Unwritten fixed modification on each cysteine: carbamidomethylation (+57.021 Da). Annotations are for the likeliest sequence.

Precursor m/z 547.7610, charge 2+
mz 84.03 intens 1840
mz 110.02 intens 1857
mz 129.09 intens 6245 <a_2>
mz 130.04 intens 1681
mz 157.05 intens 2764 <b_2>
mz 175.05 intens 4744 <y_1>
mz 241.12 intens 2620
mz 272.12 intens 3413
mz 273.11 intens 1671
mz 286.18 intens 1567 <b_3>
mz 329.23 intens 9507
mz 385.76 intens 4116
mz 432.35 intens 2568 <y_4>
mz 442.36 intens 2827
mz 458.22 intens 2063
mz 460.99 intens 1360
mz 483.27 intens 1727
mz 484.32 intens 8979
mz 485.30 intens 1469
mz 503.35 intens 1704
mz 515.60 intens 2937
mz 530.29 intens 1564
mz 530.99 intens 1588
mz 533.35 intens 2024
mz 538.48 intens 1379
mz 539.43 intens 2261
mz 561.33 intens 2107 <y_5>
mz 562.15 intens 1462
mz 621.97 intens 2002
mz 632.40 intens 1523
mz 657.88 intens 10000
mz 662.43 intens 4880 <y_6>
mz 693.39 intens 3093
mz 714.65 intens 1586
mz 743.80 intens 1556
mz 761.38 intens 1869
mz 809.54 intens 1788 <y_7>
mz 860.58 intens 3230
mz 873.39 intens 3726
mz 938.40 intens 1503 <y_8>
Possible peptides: {"GVEM[Oxidation]TESGLR": 0.99}
Formula: C43H75N13O18S; Theoretical neutral mass: 1093.5074 Da; Mass error: +0.1 ppm; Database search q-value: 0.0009; Protein: Uncharacterized protein (TGME49_222350, S8GJP0); Residues: 362-371; Protein's organism: Toxoplasma gondii; Precursor neutral mass: 1093.507 Da; Residues the ladder does not order: G1-V2, S7-L9

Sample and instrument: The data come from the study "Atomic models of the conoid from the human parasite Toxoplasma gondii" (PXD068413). The sample was sourced from Toxoplasma gondii. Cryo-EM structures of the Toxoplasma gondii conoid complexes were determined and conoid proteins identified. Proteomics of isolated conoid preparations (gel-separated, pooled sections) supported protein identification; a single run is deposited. Digested with trypsin. For these measurements the instrument was Orbitrap Eclipse. Fragment tolerance: 0.5 m/z.